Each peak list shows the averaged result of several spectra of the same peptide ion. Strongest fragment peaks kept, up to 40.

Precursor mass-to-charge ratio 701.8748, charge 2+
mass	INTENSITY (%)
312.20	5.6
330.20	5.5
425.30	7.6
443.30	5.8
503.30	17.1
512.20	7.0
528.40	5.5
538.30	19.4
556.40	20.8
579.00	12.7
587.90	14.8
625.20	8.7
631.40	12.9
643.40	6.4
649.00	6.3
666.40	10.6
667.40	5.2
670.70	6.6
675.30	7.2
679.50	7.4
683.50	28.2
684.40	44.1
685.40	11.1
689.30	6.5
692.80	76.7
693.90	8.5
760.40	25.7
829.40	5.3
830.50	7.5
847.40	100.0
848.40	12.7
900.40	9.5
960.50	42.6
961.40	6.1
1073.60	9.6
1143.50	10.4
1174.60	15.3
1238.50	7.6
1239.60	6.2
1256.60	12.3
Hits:
1) VETLLSEQNELK: secure
Mods: none; Formula: C60H103N15O23; Theoretical neutral mass: 1401.7351 Da; Source protein: Myosin type-2 heavy chain 1 (myo2, Q9USI6)
Ion assignments:
312.20  b3-H2O+
330.20  b3+
425.30  b4-H2O+
443.30  b4+
503.30  y4+
538.30  b5-H2O+
556.40  b5+
579.00  y10-H2O++
587.90  y10++
631.40  y5+
643.40  b6+
692.80  precursor-H2O++
760.40  y6+
829.40  y7-H2O+
830.50  y7-NH3+
847.40  y7+
848.40  y7+ isotope
900.40  b8+
960.50  y8+
961.40  y8+ isotope
1073.60  y9+
1143.50  b10+
1174.60  y10+
1238.50  b11-H2O+
1256.60  b11+

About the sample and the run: The sample under study is from Schizosaccharomyces pombe. Acquired with CID fragmentation. Fragment m/z values are accurate only to about 0.5.